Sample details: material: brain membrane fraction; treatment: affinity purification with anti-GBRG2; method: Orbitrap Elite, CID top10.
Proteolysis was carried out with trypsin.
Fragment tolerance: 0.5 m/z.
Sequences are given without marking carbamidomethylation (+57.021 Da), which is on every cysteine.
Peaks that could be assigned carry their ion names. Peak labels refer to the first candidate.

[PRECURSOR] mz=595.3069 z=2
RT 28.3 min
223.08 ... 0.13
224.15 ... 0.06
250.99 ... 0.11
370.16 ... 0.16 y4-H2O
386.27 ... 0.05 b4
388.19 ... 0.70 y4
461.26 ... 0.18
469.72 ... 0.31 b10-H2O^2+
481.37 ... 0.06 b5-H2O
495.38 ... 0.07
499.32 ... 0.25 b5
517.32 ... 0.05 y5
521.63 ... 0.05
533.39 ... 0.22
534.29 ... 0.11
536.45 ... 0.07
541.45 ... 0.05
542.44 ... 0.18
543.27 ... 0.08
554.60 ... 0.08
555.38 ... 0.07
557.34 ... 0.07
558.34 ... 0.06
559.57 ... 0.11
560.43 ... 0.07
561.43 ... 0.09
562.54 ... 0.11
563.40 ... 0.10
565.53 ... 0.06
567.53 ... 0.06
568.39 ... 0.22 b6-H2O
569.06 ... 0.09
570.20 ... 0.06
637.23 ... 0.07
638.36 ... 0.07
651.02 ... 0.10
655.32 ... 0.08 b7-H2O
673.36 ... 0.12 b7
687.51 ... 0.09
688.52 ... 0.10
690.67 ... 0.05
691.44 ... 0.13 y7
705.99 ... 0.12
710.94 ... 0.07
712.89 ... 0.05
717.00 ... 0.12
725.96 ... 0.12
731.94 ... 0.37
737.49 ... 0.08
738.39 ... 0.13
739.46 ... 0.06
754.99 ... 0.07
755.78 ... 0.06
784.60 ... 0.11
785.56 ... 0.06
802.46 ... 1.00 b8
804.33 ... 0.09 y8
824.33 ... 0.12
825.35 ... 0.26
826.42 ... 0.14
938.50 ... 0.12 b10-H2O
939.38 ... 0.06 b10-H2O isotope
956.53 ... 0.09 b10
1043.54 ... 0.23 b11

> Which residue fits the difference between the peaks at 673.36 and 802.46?
The gap is 129.10, which matches glutamate (E), residue mass 129.04.

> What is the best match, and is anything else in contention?
KSGILSSEPGSQ
Est. probability: 99%

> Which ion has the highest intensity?
m/z 802.46 is due to b8, that is, the first 8 residues (KSGILSSE), charge 1+.

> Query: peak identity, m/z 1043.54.
The peak at m/z 1043.54 is b11: the first 11 residues (KSGILSSEPGS), charge 1+.

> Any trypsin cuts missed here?
After K1; 1 in total.

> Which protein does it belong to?
Dedicator of cytokinesis protein 5 (Dock5, B2RY04, Mus musculus), residues 1857 to 1868.